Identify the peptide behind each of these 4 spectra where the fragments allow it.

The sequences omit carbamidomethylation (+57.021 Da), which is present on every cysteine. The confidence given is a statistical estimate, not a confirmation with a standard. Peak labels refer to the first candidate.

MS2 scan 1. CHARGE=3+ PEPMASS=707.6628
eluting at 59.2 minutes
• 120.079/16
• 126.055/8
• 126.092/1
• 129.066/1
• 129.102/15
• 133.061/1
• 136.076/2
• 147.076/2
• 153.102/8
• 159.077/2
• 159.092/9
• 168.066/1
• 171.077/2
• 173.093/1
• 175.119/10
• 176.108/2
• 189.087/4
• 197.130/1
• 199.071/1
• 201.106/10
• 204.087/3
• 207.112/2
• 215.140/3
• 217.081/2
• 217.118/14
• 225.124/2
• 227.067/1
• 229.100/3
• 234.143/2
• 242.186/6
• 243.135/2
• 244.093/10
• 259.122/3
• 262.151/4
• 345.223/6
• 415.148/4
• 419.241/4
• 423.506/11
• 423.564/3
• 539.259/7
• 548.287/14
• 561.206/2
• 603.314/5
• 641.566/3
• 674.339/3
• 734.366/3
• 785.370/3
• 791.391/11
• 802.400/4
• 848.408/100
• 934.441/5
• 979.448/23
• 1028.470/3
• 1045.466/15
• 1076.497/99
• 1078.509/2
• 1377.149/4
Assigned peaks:
175.119 → y1 +R
419.241 → y3 +MI
548.287 → y4 +E
734.366 → y5 +W
791.391 → y6 +G
848.408 → y7 +G
979.448 → y8 +M
1076.497 → y9 +P
242.186 → b2 +LK
674.339 → b6
802.400 → b7 +Q
1045.466 → b9 +DQ
785.370 → b7-NH3
1028.470 → b9-NH3
171.077 → TS-H2O internal
189.087 → TS internal
199.071 → N(deam)T-H2O internal
201.106 → PM-CO internal
217.081 → N(deam)T internal
229.100 → PM internal
244.093 → QD internal
159.092 → imm. W
Suggested sequence: LKN(deam)TSEQDQPMGGWEMIR, probable

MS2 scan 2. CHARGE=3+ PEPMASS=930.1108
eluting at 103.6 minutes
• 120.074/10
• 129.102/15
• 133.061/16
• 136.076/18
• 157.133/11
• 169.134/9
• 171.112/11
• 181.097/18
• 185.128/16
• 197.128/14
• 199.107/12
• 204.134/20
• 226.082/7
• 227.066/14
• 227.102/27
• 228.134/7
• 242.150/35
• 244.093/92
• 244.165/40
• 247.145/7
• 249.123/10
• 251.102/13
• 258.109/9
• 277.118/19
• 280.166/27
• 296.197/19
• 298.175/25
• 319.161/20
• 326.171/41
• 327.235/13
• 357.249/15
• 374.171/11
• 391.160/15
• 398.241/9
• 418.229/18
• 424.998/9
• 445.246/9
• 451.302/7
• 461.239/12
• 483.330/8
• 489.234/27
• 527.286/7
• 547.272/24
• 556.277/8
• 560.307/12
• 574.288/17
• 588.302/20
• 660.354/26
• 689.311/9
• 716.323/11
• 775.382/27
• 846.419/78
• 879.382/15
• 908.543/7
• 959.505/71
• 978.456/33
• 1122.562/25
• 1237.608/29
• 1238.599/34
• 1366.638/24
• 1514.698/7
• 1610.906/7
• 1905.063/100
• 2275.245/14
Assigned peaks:
204.134 → y2 +GK
319.161 → y3 +D
418.229 → y4 +V
547.272 → y5 +E
660.354 → y6 +I
775.382 → y7 +D
846.419 → y8 +A
959.505 → y9 +I
1122.562 → y10 +Y
1366.638 → y12 +EN(deam)
244.093 → b2 +DQ
391.160 → b3 +F
716.323 → b6 +PEV
879.382 → b7 +Y
978.456 → b8 +V
129.102 → y1-H2O
226.082 → b2-H2O
227.066 → b2-NH3
157.133 → IA-CO internal
169.134 → VP-CO internal
171.112 → PT-CO internal
181.097 → PT-H2O internal
185.128 → IA internal
197.128 → VP internal
199.107 → PT internal
227.102 → PE internal
247.145 → VF internal
249.123 → FE-CO internal
277.118 → FE internal
280.166 → VPT-H2O internal
298.175 → VPT internal
326.171 → PEV internal
374.171 → FPE internal
445.246 → PTVF internal
461.239 → YVPT internal
489.234 → PEVY internal
574.288 → PTVFE internal
588.302 → PEVYV internal
689.311 → PTVFEN(deam) internal
136.076 → imm. Y
Suggested sequence: DQFPEVYVPTVFEN(deam)YIADIEVDGK, secure

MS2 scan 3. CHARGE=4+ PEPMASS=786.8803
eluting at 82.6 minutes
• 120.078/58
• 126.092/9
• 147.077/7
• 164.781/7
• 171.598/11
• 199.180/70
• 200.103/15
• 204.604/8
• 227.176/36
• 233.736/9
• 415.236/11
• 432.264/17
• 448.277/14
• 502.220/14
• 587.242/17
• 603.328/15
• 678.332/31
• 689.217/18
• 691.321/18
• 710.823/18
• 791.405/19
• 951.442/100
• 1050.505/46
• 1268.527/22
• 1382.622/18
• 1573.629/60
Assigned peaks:
448.277 → y4
678.332 → y6 +DD
791.405 → y7 +L
951.442 → y8 +C
1050.505 → y9 +V
502.220 → b8++
587.242 → b10-H2O++
200.103 → GAA internal
120.078 → imm. F
Suggested sequence: GQFHEFQESTIGAAFLTQTVCLDDTTVK selected as M+1, uncertain

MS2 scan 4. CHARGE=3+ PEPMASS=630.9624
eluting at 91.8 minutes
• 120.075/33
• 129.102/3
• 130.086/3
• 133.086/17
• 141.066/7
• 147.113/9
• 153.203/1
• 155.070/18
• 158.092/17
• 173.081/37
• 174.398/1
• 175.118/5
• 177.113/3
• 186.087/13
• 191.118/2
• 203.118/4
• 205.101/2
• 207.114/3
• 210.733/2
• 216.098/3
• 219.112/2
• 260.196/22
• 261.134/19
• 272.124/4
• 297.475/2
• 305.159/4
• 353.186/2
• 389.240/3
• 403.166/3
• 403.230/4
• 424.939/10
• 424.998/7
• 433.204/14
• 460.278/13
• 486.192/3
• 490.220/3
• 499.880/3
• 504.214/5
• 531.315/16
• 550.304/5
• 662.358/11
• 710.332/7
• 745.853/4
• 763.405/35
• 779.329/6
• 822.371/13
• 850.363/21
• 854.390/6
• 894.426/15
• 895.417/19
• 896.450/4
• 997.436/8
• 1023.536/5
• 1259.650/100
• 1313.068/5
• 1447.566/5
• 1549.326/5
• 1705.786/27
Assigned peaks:
147.113 → y1 +K
260.196 → y2 +I
389.240 → y3 +E
460.278 → y4 +A
531.315 → y5 +A
662.358 → y6 +M
763.405 → y7 +T
745.853 → y13++
1705.786 → y15 +TN
186.087 → b2 +NA
779.329 → b7
850.363 → b8 +A
997.436 → b9 +F
129.102 → y1-H2O
130.086 → y1-NH3
158.092 → a2
822.371 → a8
272.124 → AAE internal
403.166 → MAAE internal
Suggested sequence: NATNVEQAFMTMAAEIK with a sodium ion in place of a proton (+21.982 Da) (unlocalised), probable

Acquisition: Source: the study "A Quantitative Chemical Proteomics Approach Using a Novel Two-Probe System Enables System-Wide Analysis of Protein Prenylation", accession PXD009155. Species listed for the study: Homo sapiens and Mus musculus. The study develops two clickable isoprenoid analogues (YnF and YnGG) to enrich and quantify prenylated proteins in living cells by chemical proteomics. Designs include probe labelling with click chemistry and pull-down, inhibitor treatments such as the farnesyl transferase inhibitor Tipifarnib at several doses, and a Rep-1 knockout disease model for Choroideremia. Proteins were subjected to digestion with trypsin. Note that the instrument was Q Exactive.